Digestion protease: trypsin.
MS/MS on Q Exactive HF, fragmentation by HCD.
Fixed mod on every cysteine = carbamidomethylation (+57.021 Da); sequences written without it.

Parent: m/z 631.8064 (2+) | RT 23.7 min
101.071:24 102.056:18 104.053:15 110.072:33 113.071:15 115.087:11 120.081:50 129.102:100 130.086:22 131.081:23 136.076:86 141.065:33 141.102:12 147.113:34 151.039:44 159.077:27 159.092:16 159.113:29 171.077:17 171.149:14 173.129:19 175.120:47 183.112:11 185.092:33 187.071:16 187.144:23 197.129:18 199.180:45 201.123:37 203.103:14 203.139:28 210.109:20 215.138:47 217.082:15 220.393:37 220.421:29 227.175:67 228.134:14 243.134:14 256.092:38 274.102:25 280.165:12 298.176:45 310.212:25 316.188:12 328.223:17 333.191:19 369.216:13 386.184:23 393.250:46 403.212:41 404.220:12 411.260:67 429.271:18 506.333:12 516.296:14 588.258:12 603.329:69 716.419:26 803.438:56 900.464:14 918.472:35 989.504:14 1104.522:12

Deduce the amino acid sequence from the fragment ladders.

The precursor, m/z 631.8064 with charge state 2+, has neutral mass 1261.598 Da.

For the y series, read from the C-terminus and start from water plus a proton (19.018):
y1 175.120: +156.102 = R
y3 403.212: +228.092 = a gap that could be D + L/I, or E + V, or M + P, or N + N
y4 516.296: +113.084 = L/I
y5 603.329: +87.033 = S
y6 716.419: +113.090 = L/I
y7 803.438: +87.019 = S
y8 918.472: +115.034 = D
y9 989.504: +71.032 = A
y10 1104.522: +115.018 = D
MH+ - last y ion: 158.08 = a gap that could be A + S, or G + T

Beginning at a proton (1.007), read the b ions from the N-terminus:
b2 159.077: +158.070 = a gap that could be A + S, or G + T
b3 274.102: +115.025 = D

The steps fix <gap 158.070>DADSLSL<gap 228.092>R, where a mass stands for residues that they leave open. Leu and Ile weigh the same, so both are written L.

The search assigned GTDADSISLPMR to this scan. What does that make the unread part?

GT accounts for the 158.070 gap (calc. 158.069).
PM accounts for the 228.092 gap (calc. 228.093).
Peptide mass: 1261.597 Da (calculated).

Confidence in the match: 0.99
Annotated peaks: 104.053 = Imm-M, 131.081 = a2, 141.065 = b2-H2O, 159.077 = b2, 175.120 = y1, 256.092 = b3-H2O, 274.102 = b3, 280.165 = int SLP-H2O, 298.176 = int SLP, 386.184 = y3-NH3, 403.212 = y3, 411.260 = int ISLP, 516.296 = y4, 603.329 = y5, 716.419 = y6, 803.438 = y7, 900.464 = y8-H2O, 918.472 = y8, 989.504 = y9, 1104.522 = y10